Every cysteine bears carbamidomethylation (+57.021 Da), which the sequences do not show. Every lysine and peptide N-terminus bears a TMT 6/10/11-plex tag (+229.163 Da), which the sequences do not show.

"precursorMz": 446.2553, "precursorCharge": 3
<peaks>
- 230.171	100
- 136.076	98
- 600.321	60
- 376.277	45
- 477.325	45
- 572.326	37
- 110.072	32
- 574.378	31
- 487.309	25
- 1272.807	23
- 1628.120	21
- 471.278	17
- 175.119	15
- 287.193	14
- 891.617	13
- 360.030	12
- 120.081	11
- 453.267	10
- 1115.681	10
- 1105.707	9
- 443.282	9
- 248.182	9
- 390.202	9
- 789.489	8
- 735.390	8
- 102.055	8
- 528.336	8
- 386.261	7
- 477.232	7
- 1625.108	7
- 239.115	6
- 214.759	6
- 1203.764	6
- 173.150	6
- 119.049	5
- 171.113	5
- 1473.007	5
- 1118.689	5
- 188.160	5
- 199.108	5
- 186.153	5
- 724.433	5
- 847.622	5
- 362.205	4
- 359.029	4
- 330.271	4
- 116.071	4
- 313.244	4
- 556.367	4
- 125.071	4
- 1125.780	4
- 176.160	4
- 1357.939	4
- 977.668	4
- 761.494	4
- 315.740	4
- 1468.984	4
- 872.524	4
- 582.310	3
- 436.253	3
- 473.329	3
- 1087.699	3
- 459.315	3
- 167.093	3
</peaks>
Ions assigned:
376.277 y1
477.325 y2
574.378 y3
287.193 b1
471.278 b3
600.321 b4
459.315 y2-H2O
556.367 y3-H2O
453.267 b3-H2O
582.310 b4-H2O
443.282 a3
572.326 a4
102.055 immonium E
136.076 immonium Y
230.171 tag ion
Sequence: GPSEYPTK
Reliability: 99%
Modified residues: only the fixed ones | Chemical formula: C55[13C]8H99N11[15N]2O18 | Precursor mass error: +0.0 ppm | Share of listed intensity explained: 57% | Bond coverage: 6 of 7 | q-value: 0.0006 | Taxon: Homo sapiens | Precursor neutral mass: 1335.744 Da | Order not fixed by the main ion series: P2-S3

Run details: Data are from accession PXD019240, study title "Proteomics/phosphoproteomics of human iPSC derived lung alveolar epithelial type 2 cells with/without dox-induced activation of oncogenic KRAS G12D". The material is from Homo sapiens. Experimental condition: strain: iPSC line with NKX2-1 GFP and SFTPC tdTomato reporters; material: iPSC-derived alveolar epithelial type 2 cells; genotype: doxycycline-inducible KRAS G12D in AAVS1; extract: whole proteome; tmt mix: doxycycline vs vehicle. The protein sample was treated with trypsin for digestion. Instrument = Q Exactive HF-X. The software merged each recognised isotope cluster into one peak at charge 1.